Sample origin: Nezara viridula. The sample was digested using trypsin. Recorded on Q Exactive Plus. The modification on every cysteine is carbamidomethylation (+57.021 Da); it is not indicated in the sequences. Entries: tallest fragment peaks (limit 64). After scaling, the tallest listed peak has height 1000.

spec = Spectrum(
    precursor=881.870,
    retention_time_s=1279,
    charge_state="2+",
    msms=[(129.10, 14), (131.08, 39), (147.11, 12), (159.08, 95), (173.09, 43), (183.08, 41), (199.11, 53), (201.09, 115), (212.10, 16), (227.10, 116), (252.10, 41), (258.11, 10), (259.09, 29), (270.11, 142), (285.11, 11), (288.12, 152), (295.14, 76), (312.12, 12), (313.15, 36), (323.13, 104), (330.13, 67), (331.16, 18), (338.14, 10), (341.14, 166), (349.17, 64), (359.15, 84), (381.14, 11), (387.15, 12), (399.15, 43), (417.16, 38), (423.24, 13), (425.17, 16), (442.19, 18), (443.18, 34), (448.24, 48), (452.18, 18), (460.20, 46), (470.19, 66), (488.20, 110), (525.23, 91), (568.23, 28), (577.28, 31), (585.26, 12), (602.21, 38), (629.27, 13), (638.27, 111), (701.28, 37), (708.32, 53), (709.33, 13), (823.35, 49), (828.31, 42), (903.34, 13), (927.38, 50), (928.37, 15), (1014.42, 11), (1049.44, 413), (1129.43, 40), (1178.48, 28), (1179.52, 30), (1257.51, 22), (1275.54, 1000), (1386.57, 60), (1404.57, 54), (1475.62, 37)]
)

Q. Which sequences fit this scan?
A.
* EASAEPEPEDMEVSDK, 99%

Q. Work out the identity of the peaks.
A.
1275.54  y11
1049.44  y9
341.14  b4-H2O
288.12  b3
270.11  b3-H2O
227.10  int EP
201.09  b2
638.27  y11^2
488.20  b5
159.08  int AS
525.23  y9^2
359.15  b4
470.19  b5-H2O
349.17  y3
1386.57  y12-H2O
1404.57  y12
708.32  y6
199.11  int EP-CO
823.35  y7
448.24  y4
460.20  a5
173.09  a2
183.08  b2-H2O
131.08  int AS-CO
602.21  int PEDME
1475.62  y13
701.28  int PEDMEV
577.28  y5
568.23  int PEPED
1178.48  y10
331.16  y3-H2O
129.10  y1-H2O
629.27  y11-H2O^2
147.11  y1

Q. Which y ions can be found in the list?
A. y1, y3, y4, y5, y6, y7, y9, y10, y11, y12 and y13.

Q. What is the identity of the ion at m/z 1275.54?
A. You are looking at y11 at m/z 1275.54, which corresponds to the last 11 residues (PEPEDMEVSDK), charge 1+.

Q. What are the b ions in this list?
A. b2, b3, b4 and b5.

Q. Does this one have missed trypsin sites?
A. No missed cleavages.